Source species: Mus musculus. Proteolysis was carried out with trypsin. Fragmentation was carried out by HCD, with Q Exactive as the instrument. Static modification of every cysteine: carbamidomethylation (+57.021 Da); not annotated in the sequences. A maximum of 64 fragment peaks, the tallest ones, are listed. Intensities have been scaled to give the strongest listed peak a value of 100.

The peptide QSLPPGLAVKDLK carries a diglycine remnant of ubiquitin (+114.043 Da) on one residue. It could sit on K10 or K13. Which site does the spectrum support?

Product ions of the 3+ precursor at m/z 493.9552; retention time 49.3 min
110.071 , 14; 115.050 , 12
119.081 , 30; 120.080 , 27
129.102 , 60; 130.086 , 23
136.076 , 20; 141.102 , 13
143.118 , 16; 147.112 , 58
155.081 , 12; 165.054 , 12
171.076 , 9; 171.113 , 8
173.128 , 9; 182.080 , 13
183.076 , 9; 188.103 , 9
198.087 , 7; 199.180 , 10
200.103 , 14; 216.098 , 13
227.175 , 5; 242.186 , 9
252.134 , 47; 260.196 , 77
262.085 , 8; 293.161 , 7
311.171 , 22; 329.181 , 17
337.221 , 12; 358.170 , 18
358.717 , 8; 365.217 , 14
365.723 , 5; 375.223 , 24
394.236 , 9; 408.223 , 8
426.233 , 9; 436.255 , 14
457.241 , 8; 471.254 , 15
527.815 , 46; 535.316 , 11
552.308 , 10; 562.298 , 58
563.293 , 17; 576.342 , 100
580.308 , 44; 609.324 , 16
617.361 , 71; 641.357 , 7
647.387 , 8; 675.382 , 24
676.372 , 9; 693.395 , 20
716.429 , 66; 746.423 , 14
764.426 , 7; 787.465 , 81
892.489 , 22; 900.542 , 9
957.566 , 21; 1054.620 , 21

The ions y1 at 147.112, y2 at 260.196 and y3 at 375.223 fit K10 and not K13. K10 carries the modification: QSLPPGLAVK(gg)DLK.

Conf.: 99%
Fragment ions: 147.112 -> y1 +K, 260.196 -> y2 +L, 375.223 -> y3 +D, 617.361 -> y4 +K(gg), 716.429 -> y5 +V, 358.717 -> y5++, 787.465 -> y6 +A, 394.236 -> y6++, 900.542 -> y7 +L, 957.566 -> y8 +G, 1054.620 -> y9 +P, 527.815 -> y9++, 576.342 -> y10++ +P, 216.098 -> b2 +QS, 329.181 -> b3 +L, 426.233 -> b4 +P, 580.308 -> b6 +PG, 693.395 -> b7 +L, 764.426 -> b8 +A, 129.102 -> y1-H2O, 130.086 -> y1-NH3, 242.186 -> y2-H2O, 198.087 -> b2-H2O, 311.171 -> b3-H2O, 408.223 -> b4-H2O, 562.298 -> b6-H2O, 675.382 -> b7-H2O, 676.372 -> b7-NH3, 746.423 -> b8-H2O, 188.103 -> a2, 143.118 -> internal GL-CO, 155.081 -> internal PG, 171.113 -> internal GL, 252.134 -> internal PPG, 358.170 -> internal K(gg)D, 365.217 -> internal LPPG, 436.255 -> internal PPGLA, 457.241 -> internal VK(gg)D, 471.254 -> internal K(gg)DL